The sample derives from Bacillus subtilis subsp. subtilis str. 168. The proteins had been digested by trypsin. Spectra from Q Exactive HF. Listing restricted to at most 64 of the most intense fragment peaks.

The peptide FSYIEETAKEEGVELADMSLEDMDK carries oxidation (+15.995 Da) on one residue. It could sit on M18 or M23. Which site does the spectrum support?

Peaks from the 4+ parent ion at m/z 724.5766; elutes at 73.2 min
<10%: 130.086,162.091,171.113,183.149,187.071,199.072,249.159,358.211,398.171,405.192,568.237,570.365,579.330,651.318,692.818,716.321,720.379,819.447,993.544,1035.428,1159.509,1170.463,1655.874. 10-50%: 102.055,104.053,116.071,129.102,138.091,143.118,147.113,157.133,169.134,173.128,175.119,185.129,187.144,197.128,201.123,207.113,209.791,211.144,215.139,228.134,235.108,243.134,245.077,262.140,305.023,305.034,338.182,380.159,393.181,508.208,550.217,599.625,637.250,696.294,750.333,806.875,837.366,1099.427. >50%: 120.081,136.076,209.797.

It is on M18, making the peptide FSYIEETAKEEGVELADM(+15.99)SLEDMDK. Evidence: y4 at 508.208, y5 at 637.250 and y7 at 837.366. Fits M18. Does not fit M23.

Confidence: confident, 99%
Annotation: {"147.113": "y1", "262.140": "y2", "393.181": "y3", "508.208": "y4", "637.250": "y5", "750.333": "y6", "837.366": "y7", "1099.427": "y9", "550.217": "y9^2+", "1170.463": "y10", "235.108": "b2", "398.171": "b3", "692.818": "b12^2+", "806.875": "b14^2+", "129.102": "y1-H2O", "130.086": "y1-NH3", "1035.428": "y9-CH4SO", "380.159": "b3-H2O", "207.113": "a2", "157.133": "internal LA-CO", "173.128": "internal SL-CO", "185.129": "internal LA", "187.071": "internal EG", "201.123": "internal SL", "215.139": "internal IE-CO", "243.134": "internal IE", "245.077": "internal ED", "102.055": "immonium E", "104.053": "immonium M", "120.081": "immonium F", "136.076": "immonium Y"}